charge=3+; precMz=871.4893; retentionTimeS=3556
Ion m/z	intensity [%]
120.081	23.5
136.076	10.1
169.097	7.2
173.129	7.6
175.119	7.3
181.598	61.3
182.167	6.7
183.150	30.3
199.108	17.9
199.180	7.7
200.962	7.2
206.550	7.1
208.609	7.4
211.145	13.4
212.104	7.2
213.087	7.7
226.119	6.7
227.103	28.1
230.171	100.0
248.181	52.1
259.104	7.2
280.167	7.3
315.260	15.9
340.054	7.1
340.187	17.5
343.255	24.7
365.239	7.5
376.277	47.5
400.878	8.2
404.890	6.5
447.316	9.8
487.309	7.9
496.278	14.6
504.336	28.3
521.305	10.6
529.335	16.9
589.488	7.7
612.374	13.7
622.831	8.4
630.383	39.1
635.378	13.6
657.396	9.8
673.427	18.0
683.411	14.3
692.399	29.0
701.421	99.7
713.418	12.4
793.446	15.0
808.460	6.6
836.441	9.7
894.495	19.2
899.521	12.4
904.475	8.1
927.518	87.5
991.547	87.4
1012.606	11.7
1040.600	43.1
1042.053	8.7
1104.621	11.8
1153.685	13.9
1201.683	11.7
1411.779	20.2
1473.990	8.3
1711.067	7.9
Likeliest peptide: (+229.16)-LWTAPELLSGNPLPTTGMQK(+229.16) [99%]
PTMs: a TMT 6/10/11-plex tag on the N-terminus and a TMT 6/10/11-plex tag on K20
Formula: C113[13C]8H196N26[15N]2O33S
Theoretical neutral mass: 2611.4449 Da
Error: +0.4 ppm
Bond coverage: 15 of 19
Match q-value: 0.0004
Protein: Atrial natriuretic peptide receptor 2 (Npr2, P16067)
Protein's organism: Rattus norvegicus
Observed mass: 2611.446 Da
Order taken from the database: P5-E6, S9-N11, P12-L13
Peaks accounted for:
mz,ion
169.097,int AP
183.150,int PL-CO
199.108,int PT
211.145,int PL
212.104,int NP
227.103,int PE
230.171,intact tag
259.104,int SGN
315.260,a1
340.187,int PEL
343.255,b1
376.277,y1
487.309,y2-NH3
496.278,y7 2+
504.336,y2
529.335,b2
612.374,b3-H2O
630.383,b3
635.378,y3
673.427,a4
683.411,b4-H2O
692.399,y4
701.421,b4
793.446,y5
894.495,y6
899.521,a6
927.518,b6
991.547,y7
1012.606,a7
1040.600,b7
1153.685,b8
1201.683,y9
1411.779,b11

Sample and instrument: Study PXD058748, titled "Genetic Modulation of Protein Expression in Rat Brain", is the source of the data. Sample origin: Rattus norvegicus. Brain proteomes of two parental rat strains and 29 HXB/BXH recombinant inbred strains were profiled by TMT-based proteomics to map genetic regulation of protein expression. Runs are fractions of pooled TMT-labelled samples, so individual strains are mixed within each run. Recorded for this sample: material: whole brain. Proteolysis: trypsin. Fragment spectra were generated by HCD and measured on Orbitrap Fusion.